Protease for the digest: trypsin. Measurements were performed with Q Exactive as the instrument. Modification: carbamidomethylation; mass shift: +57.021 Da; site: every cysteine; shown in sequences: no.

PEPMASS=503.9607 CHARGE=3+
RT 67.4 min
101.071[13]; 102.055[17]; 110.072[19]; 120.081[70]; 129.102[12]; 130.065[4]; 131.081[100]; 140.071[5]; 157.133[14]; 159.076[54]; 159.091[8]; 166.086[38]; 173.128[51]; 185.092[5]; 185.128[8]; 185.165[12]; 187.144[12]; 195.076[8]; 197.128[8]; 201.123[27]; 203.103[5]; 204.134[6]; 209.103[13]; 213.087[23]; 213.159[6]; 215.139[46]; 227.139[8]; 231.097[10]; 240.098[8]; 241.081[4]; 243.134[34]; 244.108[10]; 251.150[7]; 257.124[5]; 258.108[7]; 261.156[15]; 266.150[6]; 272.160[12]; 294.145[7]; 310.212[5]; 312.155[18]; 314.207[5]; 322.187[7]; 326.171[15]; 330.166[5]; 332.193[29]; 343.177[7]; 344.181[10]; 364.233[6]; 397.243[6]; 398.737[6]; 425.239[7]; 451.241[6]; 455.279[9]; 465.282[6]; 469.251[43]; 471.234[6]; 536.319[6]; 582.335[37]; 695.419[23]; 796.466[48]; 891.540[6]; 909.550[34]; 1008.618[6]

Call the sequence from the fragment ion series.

The precursor at m/z 503.9607, charge 3+, has a neutral mass of 1508.860 Da.

From the C-terminus, the y series, with water plus one proton (19.018) as its origin:
y2 204.134: +185.116 = tentatively G + K, order unknown
y3 261.156: +57.022 = G
y4 332.193: +71.037 = A
y5 469.251: +137.058 = H
y6 582.335: +113.084 = L/I
y7 695.419: +113.084 = L/I
y8 796.466: +101.047 = T
y9 909.550: +113.084 = L/I
y10 1008.618: +99.068 = V
MH+ - last y ion: 501.25 = an open gap

b-ion series, N-terminus onward, starting at 1.007 (a proton):
b2 159.076: +158.069 = tentatively A + S, or G + T, order unknown
b3 272.160: +113.084 = L/I

The complement of y 1008.618 lies 230.10 from b 272.160: tentatively E + T, or M + V, order unknown

What the steps support is (158.069 Da)L(230.10 Da)VLTLLHAG(185.116 Da); they leave the rest open. L = Leu or Ile.

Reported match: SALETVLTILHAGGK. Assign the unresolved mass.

- SA: calculated 158.069, observed 158.069
- ET: calculated 230.090, observed 230.10
- GK: calculated 185.116, observed 185.116
Peptide mass: 1508.856 Da (calculated).

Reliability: very strong, 99%
Peaks accounted for: 102.055 is immonium E, 110.072 is immonium H, 129.102 is y(1)-H2O+, 131.081 is y(3)++, 157.133 is internal-AL-CO, 159.076 is b(2)+, 173.128 is internal-TV-CO, 185.128 is internal-AL, 185.165 is internal-VL-CO, 187.144 is internal-LT-CO, 197.128 is internal-LT-H2O, 201.123 is internal-TV, 203.103 is internal-ET-CO, 204.134 is y(2)+, 209.103 is internal-HA, 213.087 is internal-ET-H2O, 213.159 is internal-VL, 215.139 is internal-LT, 231.097 is internal-ET, 243.134 is internal-LE, 251.150 is internal-LH, 261.156 is y(3)+, 272.160 is b(3)+, 312.155 is internal-ETV-H2O, 314.207 is internal-TVL, 322.187 is internal-LHA, 326.171 is internal-LET-H2O, 330.166 is internal-ETV, 332.193 is y(4)+, 344.181 is internal-LET, 364.233 is internal-ILH, 398.737 is y(8)++, 455.279 is y(9)++, 465.282 is internal-TILH, 469.251 is y(5)+, 582.335 is y(6)+, 695.419 is y(7)+, 796.466 is y(8)+, 891.540 is y(9)-H2O+, 909.550 is y(9)+, 1008.618 is y(10)+